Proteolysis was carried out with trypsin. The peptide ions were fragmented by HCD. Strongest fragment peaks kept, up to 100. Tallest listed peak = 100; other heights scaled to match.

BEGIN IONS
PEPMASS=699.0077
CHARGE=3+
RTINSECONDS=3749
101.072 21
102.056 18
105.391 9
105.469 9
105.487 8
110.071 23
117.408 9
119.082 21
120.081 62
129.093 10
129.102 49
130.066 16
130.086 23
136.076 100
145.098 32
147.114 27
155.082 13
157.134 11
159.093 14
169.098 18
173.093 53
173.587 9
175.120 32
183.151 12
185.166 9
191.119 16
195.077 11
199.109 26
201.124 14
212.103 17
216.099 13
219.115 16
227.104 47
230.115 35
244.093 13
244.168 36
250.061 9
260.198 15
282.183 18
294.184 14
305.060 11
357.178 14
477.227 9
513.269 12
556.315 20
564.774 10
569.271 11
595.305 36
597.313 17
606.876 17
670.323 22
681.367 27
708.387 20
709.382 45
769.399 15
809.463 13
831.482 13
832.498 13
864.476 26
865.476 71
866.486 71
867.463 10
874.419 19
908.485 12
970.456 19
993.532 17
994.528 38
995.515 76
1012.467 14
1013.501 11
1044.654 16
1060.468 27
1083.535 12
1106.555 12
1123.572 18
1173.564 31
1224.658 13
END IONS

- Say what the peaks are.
  147.114 -> y1, 294.184 -> y2, 670.323 -> y5, 769.399 -> y6, 1012.467 -> y8, 244.093 -> b2, 357.178 -> b3, 556.315 -> b5, 970.456 -> b9, 1083.535 -> b10, 129.102 -> y1-18, 130.086 -> y1-17, 216.099 -> a2, 102.056 -> E immonium, 120.081 -> F immonium

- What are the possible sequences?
  1) NELKAPDSDINEVFNDFK - 0.99

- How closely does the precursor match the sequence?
  +5.1 ppm, based on a calculated m/z of 699.0041.

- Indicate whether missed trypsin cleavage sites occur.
  Yes, 1: after K4.

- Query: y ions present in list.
  y1, y2, y5, y6 and y8.

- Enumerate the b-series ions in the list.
  b2, b3, b5, b9 and b10.